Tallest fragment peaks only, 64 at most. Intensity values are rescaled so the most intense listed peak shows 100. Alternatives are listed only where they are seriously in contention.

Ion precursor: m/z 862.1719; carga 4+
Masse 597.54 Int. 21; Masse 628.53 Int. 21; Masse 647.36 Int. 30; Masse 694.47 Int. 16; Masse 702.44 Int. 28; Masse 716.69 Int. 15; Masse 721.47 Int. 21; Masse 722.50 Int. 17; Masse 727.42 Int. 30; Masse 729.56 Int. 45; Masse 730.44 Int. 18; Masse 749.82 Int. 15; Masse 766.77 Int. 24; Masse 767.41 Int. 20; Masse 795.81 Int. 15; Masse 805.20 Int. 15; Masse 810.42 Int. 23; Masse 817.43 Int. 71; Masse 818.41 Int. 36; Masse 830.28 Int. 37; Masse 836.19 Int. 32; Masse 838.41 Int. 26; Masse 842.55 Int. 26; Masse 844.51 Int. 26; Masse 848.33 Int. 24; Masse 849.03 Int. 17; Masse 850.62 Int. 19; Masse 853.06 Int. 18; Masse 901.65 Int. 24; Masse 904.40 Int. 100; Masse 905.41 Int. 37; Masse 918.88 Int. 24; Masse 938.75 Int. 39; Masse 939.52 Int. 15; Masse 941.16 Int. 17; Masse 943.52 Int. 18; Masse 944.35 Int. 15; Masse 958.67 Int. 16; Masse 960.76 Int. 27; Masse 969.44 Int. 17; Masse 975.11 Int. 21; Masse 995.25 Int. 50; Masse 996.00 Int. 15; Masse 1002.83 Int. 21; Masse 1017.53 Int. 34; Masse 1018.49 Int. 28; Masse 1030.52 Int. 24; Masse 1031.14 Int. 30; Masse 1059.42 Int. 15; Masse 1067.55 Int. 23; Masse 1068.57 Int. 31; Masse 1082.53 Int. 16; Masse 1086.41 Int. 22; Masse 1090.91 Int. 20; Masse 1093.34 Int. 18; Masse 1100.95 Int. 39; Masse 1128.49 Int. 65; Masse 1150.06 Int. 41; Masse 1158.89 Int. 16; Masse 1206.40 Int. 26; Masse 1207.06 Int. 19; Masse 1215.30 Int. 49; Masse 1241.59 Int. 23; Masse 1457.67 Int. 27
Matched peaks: 702.44 y7, 817.43 y8 +D, 904.40 y9 +S, 1017.53 y10 +I, 721.47 y14^2, 938.75 y18^2, 995.25 y19^2 +I, 727.42 b8, 943.52 b10 +ES, 1457.67 b15, 1158.89 b23^2, 1215.30 b24^2 +I, 838.41 b9-H2O, 1241.59 b13-NH3, 958.67 b19-H2O^2, 1030.52 b11 or y20^2, 818.41 y8 isotope, 905.41 y9 isotope, 1018.49 y10 isotope
Plausible peptides:
#1 DLAGN(deam)GVVESSNNQAIDTM(ox)APTLIISDDNVGAVK, probability 75%
#2 none of these, probability 25%
Observed mass: 3444.658 Da

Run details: Species in the dataset: Bathymodiolus thermophilus and Bathymodiolus azoricus. Conditions of this sample: material: gill tissue. The peptides result from digestion with trypsin. MS2 resolution: low (0.5 m/z tolerance).